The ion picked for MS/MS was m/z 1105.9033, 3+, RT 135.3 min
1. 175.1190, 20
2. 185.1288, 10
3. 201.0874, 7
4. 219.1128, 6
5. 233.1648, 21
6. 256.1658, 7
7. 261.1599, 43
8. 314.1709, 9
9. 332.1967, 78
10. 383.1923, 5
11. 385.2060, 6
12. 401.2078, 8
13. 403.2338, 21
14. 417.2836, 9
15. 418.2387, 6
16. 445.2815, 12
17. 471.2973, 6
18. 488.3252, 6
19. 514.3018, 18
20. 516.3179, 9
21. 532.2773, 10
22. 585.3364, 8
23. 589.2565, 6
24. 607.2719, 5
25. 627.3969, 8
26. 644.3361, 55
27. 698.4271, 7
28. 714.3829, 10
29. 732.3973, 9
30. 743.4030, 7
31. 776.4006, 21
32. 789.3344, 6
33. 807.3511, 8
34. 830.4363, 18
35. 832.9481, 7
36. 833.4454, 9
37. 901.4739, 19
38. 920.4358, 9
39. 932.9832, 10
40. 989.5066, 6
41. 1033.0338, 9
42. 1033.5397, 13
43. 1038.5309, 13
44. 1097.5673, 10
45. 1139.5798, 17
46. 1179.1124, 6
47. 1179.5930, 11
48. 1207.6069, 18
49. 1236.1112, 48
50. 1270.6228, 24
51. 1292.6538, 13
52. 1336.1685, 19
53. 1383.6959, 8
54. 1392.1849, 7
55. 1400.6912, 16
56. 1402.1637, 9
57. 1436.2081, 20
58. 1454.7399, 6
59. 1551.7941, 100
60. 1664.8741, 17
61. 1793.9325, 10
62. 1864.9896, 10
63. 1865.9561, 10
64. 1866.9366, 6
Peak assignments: 175.1190 (y1 +R), 418.2387 (y3 +KD), 644.3361 (y5 +PE), 743.4030 (y6 +V), 830.4363 (y7 +S), 901.4739 (y8 +A), 1038.5309 (y9 +H), 1139.5798 (y10 +T), 1270.6228 (y11 +M), 1383.6959 (y12 +I), 1454.7399 (y13 +A), 1551.7941 (y14 +P), 776.4006 (y14^2+), 1664.8741 (y15 +L), 832.9481 (y15^2+), 1793.9325 (y16 +E), 932.9832 (y17^2+ +A), 1033.0338 (y19^2+ +SL), 1097.5673 (y20^2+ +E), 1207.6069 (y22^2+ +GY), 1236.1112 (y23^2+ +G), 1292.6538 (y24^2+ +L), 1336.1685 (y25^2+ +S), 1400.6912 (y26^2+ +E), 1436.2081 (y27^2+ +A), 261.1599 (b2 +LF), 332.1967 (b3 +A), 445.2815 (b4 +L), 516.3179 (b5 +A), 732.3973 (b7 +ES), 401.2078 (y3-17), 1392.1849 (y26-17^2+), 714.3829 (b7-18), 233.1648 (a2), 417.2836 (a4), 488.3252 (a5), 185.1288 (internal-AL), 201.0874 (internal-AE), 219.1128 (internal-FA), 256.1658 (internal-ALA), 314.1709 (internal-LAE), 385.2060 (internal-ALAE), 403.2338 (internal-FALA), 833.4454 (y15^2+ isotope), 1033.5397 (y19^2+ isotope)
Sequence: LFALAESLGGYESLAELPAIMTHASVPEKDR (almost certain)
Molecular formula: C148H235N37O47S
Theoretical neutral mass: 3314.6857 Da
Precursor error: +0.7 ppm
Protein match: Cystathionine gamma-lyase (Cth, P18757)
Taxon: Rattus norvegicus
Measured neutral mass: 3314.688 Da
Order taken from the database: L1-F2, G10-Y11, S13-L14, P27-E28, K29-D30

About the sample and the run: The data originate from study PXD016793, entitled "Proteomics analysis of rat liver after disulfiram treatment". In terms of species, the sample is from Rattus norvegicus. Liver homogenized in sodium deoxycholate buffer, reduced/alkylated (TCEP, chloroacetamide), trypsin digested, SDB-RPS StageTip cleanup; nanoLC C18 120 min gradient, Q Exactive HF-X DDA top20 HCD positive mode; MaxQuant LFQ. Sample conditions: strain: Sprague-Dawley; material: liver; treatment: none (standard diet alone); dose: 0 mg/kg body weight; medium: standard diet; time: 12 weeks. enzyme=trypsin. Fragmentation was done with HCD.